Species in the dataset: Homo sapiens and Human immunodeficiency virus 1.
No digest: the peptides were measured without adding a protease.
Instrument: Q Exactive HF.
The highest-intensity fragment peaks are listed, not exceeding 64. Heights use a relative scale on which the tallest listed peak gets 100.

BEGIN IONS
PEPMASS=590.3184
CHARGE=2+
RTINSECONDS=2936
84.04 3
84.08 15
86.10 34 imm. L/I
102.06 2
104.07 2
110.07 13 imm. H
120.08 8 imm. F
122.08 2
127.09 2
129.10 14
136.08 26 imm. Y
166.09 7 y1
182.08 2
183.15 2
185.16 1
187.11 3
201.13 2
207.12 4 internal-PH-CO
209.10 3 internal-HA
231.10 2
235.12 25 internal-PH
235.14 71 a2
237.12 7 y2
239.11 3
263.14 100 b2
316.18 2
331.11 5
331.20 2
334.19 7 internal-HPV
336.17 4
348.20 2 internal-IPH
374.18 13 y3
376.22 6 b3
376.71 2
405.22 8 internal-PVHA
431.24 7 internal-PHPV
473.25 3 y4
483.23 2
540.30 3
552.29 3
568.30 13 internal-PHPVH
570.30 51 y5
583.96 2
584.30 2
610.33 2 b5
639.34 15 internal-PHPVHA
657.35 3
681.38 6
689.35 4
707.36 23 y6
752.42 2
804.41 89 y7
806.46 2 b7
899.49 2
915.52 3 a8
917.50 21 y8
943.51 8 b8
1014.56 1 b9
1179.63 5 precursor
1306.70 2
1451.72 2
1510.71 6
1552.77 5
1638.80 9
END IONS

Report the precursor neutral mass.
1178.622 Da, from (m/z − 1.00728) × 2.

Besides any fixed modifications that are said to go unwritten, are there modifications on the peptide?
The answer is no.

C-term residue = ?
Residue: phenylalanine (F).

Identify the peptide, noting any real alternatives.
YVIPHPVHAF
Posterior probability: 0.99
Runners-up: none found

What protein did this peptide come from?
E3 ubiquitin-protein ligase Arkadia (RNF111, Q6ZNA4, Homo sapiens), residues 683 to 692.

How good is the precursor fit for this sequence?
Calculated m/z 590.3191 implies an error of -1.2 ppm.

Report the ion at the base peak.
m/z 263.14, ion b2, the first 2 residues (YV), charge 1+.

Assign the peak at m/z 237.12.
m/z 237.12, ion y2, the last 2 residues (AF), charge 1+.